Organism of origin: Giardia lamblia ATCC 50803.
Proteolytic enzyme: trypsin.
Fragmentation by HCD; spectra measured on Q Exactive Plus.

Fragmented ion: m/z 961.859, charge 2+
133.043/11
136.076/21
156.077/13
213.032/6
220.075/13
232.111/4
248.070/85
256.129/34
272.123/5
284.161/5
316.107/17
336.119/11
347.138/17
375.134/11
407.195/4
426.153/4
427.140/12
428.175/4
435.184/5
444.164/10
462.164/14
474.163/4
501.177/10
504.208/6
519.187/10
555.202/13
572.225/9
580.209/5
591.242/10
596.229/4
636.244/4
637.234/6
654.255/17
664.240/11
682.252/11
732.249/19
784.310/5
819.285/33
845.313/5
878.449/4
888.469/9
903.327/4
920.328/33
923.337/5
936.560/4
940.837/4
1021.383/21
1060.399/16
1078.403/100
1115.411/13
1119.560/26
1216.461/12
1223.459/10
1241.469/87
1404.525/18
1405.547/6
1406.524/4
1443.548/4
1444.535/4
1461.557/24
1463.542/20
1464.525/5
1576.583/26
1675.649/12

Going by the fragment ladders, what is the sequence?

The precursor at m/z 961.859 with charge 2+ has a neutral mass of 1921.703 Da.

y ladder, read from the C-terminal end, beginning with water plus a proton (19.018):
y1 156.077: +137.059 = H
y2 316.107: +160.030 = C(+57.02)
y3 444.164: +128.057 = Q
y4 572.225: +128.061 = Q
y5 732.249: +160.024 = C(+57.02)
y6 819.285: +87.036 = S
y7 920.328: +101.043 = T
y8 1021.383: +101.055 = T
y9 1078.403: +57.020 = G
y10 1241.469: +163.066 = Y
y11 1404.525: +163.056 = Y
y12 1461.557: +57.032 = G
y13 1576.583: +115.026 = D
y14 1675.649: +99.066 = V
Spacing between the final y ion and MH+: 247.06 = a gap that could be C(+57.02) + S

Beginning at a proton (1.007), read the b ions from the N-terminus:
b2 248.070: +247.063 = a gap that could be C(+57.02) + S
b3 347.138: +99.068 = V
b4 462.164: +115.026 = D
b5 519.187: +57.023 = G
b6 682.252: +163.065 = Y
b7 845.313: +163.061 = Y

So far the sequence reads <gap 247.063>VDGYYGTTSC[Carbamidomethyl]QQC[Carbamidomethyl]H, with masses in place of the unread parts.

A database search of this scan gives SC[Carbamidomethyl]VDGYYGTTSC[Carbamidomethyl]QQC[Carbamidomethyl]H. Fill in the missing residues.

SC[Carbamidomethyl] weighs 247.063, for the gap of 247.063.
The peptide's calculated mass is 1921.703 Da.

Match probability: 99%
Peak assignments: 133.04 Imm-C(cam), 136.08 Imm-Y, 156.08 y1, 220.08 a2, 248.07 b2, 272.12 int. VDG, 316.11 y2, 336.12 int. DGY, 347.14 b3, 375.13 int. C[Carbamidomethyl]VD, 426.15 y3-H2O, 427.14 y3-NH3, 435.18 int. VDGY, 444.16 y3, 462.16 b4, 501.18 b5-H2O, 519.19 b5, 555.20 y4-NH3, 572.23 y4, 654.26 a6, 664.24 b6-H2O, 682.25 b6, 732.25 y5, 819.29 y6, 845.31 b7, 920.33 y7, 1021.38 y8, 1060.40 y9-H2O, 1078.40 y9, 1223.46 y10-H2O, 1241.47 y10, 1404.53 y11, 1443.55 y12-H2O, 1444.54 y12-NH3, 1461.56 y12, 1576.58 y13, 1675.65 y14